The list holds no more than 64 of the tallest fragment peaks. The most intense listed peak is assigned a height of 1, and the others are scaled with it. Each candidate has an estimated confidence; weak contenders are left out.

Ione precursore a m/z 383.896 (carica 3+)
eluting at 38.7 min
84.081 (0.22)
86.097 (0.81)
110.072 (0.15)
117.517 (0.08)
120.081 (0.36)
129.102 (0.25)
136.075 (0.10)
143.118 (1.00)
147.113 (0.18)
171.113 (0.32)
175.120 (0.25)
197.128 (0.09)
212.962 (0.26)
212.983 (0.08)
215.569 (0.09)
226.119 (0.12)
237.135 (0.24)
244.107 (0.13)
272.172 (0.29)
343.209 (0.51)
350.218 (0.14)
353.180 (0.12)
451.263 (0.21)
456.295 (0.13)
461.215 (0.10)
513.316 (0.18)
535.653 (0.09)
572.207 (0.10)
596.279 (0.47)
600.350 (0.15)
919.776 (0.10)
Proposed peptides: {"VHITVSGLAPR": "confident"}
Molecular formula: C51H88N16O14
Calculated monoisotopic mass: 1148.6666 Da
Share of listed intensity explained: 60%
Bonds covered: 9 of 10
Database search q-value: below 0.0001
Neutral mass: 1148.666 Da
Residues the ladder does not order: V1-H2
Fragment ions:
86.10 → immonium L/I
110.07 → immonium H
143.12 → internal GL-CO
171.11 → internal GL
175.12 → y1
237.14 → b2
272.17 → y2
343.21 → y3
350.22 → b3
451.26 → b4
456.30 → y4
513.32 → y5
600.35 → y6

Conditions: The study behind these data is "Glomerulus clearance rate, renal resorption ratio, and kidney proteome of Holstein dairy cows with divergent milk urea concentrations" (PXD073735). Source organism: Bos taurus. The sample: strain: German Holstein; material: kidney cortex and medulla; medium: total mixed ration, 15% crude protein. Digestion: trypsin. MS/MS acquired on Q Exactive HF.